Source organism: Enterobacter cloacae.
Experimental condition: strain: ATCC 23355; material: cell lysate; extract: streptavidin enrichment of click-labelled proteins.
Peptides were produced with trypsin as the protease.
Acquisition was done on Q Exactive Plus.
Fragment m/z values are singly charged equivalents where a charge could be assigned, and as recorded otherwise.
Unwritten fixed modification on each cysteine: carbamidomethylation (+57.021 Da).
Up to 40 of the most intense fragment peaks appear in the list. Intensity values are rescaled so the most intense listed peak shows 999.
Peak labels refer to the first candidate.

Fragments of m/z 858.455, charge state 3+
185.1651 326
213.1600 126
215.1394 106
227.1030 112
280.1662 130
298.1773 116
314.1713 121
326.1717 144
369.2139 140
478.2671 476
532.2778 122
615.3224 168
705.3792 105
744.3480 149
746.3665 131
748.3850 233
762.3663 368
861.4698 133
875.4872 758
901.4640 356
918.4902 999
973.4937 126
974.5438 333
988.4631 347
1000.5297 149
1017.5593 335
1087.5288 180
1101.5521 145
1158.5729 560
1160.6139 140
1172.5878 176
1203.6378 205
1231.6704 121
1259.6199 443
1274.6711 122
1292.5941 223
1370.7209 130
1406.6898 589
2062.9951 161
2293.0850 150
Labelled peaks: 748.3850 = y6+ | 861.4698 = y7+ +L | 918.4902 = y8+ +G | 1017.5593 = y9+ +V | 1203.6378 = y10+ +W | 1274.6711 = y11+ +A | 213.1600 = b2+ +VI | 1370.7209 = b13+ | 901.4640 = y8-NH3+ | 1000.5297 = y9-NH3+ | 1172.5878 = y21-NH3++ | 185.1651 = a2+ | 280.1662 = int. IPS-H2O | 298.1773 = int. IPS | 326.1717 = int. PEV | 369.2139 = int. PSIA | 532.2778 = int. PSIAY
Plausible peptides:
  VIPSIAYTEPEVAWVGLTEKEAK[Carbamyl] - 25%
  VIPSIAYTEPEVAWVGLTEK[Carbamyl]EAK - 15%
The site of the modification is ambiguous.
Measured neutral mass: 2572.343 Da